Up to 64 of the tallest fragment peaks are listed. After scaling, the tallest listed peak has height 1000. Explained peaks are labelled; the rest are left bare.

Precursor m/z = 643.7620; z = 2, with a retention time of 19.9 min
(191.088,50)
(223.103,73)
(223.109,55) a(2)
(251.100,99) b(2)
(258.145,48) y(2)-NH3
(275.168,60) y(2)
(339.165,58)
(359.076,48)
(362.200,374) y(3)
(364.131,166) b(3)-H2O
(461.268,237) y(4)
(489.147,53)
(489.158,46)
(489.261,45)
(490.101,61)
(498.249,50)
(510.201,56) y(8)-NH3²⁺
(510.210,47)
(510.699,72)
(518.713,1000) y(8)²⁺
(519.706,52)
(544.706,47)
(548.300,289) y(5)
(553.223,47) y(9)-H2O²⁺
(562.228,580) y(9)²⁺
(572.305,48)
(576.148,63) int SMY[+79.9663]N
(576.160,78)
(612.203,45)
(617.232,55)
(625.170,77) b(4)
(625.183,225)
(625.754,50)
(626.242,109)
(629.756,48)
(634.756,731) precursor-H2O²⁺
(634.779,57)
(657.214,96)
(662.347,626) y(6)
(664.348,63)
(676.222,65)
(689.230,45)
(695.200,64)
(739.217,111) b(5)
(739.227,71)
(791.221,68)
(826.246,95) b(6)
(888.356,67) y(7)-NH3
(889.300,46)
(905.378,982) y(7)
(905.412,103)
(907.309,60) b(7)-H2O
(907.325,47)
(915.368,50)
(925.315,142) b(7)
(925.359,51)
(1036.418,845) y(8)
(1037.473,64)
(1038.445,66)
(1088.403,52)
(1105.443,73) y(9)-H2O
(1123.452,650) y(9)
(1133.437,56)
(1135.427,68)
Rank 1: YSMY[+79.9663]NSVSQK
Posterior probability: 99%
Explained intensity: 75%; Source protein: Cap-specific mRNA (nucleoside-2'-O-)-methyltransferase 1 (CMTR1, Q8N1G2); Species: Homo sapiens; Observed mass: 1285.509 Da; Residues whose order the peaks leave open: Q9-K10

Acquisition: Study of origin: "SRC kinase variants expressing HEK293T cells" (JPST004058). The sample derives from Homo sapiens. Conditions of this sample: strain: HEK293T; material: cell lysate; extract: TiO2 phosphopeptide enrichment. Protein digestion was performed with trypsin.